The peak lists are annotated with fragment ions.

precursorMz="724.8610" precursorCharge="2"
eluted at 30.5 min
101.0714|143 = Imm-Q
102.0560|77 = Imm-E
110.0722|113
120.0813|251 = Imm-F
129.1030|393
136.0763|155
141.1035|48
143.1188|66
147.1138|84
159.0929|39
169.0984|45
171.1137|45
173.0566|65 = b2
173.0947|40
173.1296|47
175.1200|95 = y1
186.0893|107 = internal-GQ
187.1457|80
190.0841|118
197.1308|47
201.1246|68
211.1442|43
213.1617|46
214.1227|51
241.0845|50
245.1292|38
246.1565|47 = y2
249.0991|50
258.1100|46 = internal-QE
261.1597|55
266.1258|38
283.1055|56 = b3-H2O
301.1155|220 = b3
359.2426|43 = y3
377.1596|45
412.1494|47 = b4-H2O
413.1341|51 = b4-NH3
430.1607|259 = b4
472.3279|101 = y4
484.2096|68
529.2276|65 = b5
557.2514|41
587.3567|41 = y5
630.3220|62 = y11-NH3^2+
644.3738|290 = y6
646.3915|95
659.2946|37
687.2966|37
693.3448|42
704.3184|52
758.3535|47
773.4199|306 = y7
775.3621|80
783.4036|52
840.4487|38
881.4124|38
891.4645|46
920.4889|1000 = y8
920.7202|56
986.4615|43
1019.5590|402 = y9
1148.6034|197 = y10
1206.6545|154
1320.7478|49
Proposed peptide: DGQEVFEGDIIAR
Posterior probability: 99%
Molecular formula: C62H97N17O23
Calculated monoisotopic mass: 1447.6943 Da
Precursor mass error: +9.1 ppm
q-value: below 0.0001
Measured neutral mass: 1447.707 Da
Probable second peptide in the scan: QHQYFAPAGTNVNFISSEEKGTLSLR (4+), giving b2 266.1258, b4 557.2514, y6 646.3915, b5 704.3184, b6 775.3621

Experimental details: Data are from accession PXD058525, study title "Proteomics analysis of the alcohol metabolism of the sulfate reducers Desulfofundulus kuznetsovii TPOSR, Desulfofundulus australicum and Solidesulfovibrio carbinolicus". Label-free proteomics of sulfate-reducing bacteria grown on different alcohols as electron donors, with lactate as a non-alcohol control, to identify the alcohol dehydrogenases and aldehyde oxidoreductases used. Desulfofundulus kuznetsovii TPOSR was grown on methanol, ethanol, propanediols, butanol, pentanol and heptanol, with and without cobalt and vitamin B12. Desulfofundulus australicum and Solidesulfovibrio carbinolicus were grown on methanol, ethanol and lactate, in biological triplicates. Conditions of this sample: material: cells; genotype: wild type; treatment: electron donor: methanol; dose: 20 mM; medium: sulfate basal medium with cobalt and vitamin B12; time: mid-exponential phase. Proteins were digested with trypsin. Fragmentation was carried out by HCD, with Orbitrap Exploris 480 as the instrument.